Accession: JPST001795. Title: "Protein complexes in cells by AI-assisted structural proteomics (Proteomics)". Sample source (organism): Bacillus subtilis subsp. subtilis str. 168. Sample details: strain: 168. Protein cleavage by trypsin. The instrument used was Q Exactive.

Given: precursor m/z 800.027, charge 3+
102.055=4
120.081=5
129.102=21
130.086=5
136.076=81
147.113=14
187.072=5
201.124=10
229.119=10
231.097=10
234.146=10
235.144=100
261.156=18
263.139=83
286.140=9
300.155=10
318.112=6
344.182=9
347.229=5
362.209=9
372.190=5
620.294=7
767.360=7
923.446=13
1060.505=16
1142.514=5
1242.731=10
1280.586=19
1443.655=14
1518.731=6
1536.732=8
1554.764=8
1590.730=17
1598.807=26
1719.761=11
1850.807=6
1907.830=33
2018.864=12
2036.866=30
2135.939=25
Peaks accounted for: 147.113 y1 +K, 261.156 y2 +N, 620.294 y5 +TEE, 767.360 y6 +F, 923.446 y8 +GV, 1060.505 y9 +H, 1280.586 y11 +GY, 1443.655 y12 +Y, 1590.730 y13 +F, 1719.761 y14 +E, 1850.807 y15 +M, 1907.830 y16 +G, 2036.866 y17 +E, 2135.939 y18 +V, 263.139 b2 +VY, 362.209 b3 +V, 129.102 y1-H2O, 130.086 y1-NH3, 372.190 y3-H2O, 2018.864 y17-H2O, 235.144 a2, 187.072 int(EG), 201.124 int(VE-CO), 229.119 int(VE), 231.097 int(TE), 286.140 int(VEG), 318.112 int(EGM), 102.055 immonium E, 120.081 immonium F, 136.076 immonium Y
Plausible peptides:
- VYVEGMEFYGYHGVFTEENK | 99%
PTMs: none
Formula: C111H152N24O34S
Explained intensity: 86%
Bonds covered: 14 of 19
Source protein: Dihydroneopterin aldolase (folB, P28823)
Location: 4-23
Taxon: Bacillus subtilis
Order taken from the database: V1-Y2, G10-Y11, G13-V14, T16-E18